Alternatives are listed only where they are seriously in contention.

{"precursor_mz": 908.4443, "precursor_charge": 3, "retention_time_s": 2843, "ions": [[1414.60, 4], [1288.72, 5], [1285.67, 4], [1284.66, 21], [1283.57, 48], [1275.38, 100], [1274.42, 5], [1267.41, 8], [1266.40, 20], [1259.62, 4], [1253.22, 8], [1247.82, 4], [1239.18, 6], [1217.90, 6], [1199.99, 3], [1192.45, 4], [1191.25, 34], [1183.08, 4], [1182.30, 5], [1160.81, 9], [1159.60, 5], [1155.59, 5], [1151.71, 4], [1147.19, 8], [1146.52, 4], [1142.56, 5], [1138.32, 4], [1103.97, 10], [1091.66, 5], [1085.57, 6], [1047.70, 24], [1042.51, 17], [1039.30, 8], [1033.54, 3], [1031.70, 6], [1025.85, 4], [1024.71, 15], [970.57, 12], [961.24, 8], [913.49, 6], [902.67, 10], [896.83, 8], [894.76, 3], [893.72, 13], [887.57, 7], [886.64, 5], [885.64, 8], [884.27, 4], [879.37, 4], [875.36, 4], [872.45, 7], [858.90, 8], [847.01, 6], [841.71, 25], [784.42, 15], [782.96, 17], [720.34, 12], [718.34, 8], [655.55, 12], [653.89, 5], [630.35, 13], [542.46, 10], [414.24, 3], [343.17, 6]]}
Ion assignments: -
Candidate: unidentified

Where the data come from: organism=Homo sapiens. Sample conditions: material: cell line lysate. The proteins were cleaved with trypsin. Fragmentation was carried out by CID, with Orbitrap Fusion as the instrument. Expect fragment mass errors of up to 0.5 m/z.